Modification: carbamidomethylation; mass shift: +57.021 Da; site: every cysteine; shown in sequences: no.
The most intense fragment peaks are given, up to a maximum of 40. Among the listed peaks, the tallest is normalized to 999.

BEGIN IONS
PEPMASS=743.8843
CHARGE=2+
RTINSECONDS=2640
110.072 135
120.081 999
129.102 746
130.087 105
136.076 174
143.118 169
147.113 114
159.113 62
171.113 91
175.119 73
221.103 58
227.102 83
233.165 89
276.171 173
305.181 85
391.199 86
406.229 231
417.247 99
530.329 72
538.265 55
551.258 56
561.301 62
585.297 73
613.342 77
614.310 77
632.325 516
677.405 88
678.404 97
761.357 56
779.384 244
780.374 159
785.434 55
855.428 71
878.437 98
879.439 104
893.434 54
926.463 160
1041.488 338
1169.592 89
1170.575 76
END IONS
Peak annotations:
| m/z | ion |
|---|---|
| 147.113 | y1 +K |
| 305.181 | y3 +GT |
| 406.229 | y4 +T |
| 632.325 | y6 +PE |
| 779.384 | y7 +F |
| 926.463 | y8 +F |
| 1041.488 | y9 +D |
| 1169.592 | y10 +K |
| 585.297 | y10 2+ |
| 171.113 | b2 +GL |
| 561.301 | b5 +FKD |
| 855.428 | b7 +FF |
| 129.102 | y1-H2O |
| 130.087 | y1-NH3 |
| 614.310 | y6-H2O |
| 143.118 | a2 |
| 227.102 | internal PE |
| 276.171 | internal FK |
| 391.199 | internal FKD |
| 538.265 | internal FKDF |
| 120.081 | imm F |
Possible sequences:
  GLFKDFFPETGTK - 99%
PTMs: none
Formula: C71H103N15O20
Theoretical neutral mass: 1485.7504 Da
Error: +2.5 ppm
Share of listed intensity explained: 73%
Cleavages seen: 9 of 12
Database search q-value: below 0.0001
From protein: Tyrosine--tRNA ligase, mitochondrial (YARS2, Q9Y2Z4)
Species: Homo sapiens
Observed mass: 1485.754 Da
Order not fixed by the main ion series: G1-L2, P8-E9, G11-T12

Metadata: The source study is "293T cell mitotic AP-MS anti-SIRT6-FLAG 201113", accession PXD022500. The sample derives from Homo sapiens. Conditions of this sample: strain: HEK293T; material: cells; treatment: paclitaxel (mitotic arrest); time: mitosis; medium: DMEM with 10% fetal bovine serum; extract: anti-FLAG immunoprecipitation, in-gel digest. Digestion enzyme: trypsin. Setup: Q Exactive HF, HCD.